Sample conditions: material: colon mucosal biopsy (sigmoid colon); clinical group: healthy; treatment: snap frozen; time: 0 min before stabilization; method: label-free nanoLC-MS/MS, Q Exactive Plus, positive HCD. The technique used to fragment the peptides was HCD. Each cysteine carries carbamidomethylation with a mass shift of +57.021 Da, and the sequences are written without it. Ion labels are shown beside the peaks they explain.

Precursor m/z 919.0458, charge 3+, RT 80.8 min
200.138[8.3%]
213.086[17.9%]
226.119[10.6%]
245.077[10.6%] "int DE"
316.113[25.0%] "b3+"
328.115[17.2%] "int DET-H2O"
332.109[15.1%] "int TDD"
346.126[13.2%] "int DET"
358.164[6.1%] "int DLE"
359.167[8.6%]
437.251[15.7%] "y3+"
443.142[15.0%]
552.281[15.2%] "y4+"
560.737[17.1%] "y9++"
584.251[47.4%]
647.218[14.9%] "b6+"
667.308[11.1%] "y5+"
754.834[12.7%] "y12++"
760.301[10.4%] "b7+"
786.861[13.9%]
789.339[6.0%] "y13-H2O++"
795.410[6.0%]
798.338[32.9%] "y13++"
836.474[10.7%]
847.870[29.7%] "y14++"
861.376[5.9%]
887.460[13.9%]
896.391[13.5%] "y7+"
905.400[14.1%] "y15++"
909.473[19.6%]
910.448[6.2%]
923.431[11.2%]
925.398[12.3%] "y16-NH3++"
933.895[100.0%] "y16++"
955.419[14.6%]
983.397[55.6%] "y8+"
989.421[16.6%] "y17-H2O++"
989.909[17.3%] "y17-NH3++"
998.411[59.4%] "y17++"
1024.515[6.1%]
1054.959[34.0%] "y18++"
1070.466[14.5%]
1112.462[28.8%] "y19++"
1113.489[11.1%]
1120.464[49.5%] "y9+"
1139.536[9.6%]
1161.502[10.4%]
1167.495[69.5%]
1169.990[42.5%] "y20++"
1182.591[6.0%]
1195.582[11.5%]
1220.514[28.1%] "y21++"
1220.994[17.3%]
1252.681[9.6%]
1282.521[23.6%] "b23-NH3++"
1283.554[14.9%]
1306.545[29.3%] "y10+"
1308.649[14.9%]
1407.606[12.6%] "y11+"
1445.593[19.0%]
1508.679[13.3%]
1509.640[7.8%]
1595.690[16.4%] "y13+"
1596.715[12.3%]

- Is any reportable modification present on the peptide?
  No, none to report.

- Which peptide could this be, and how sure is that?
    ADETDDLEGDVSTTWHSNDDDVYR (near certain)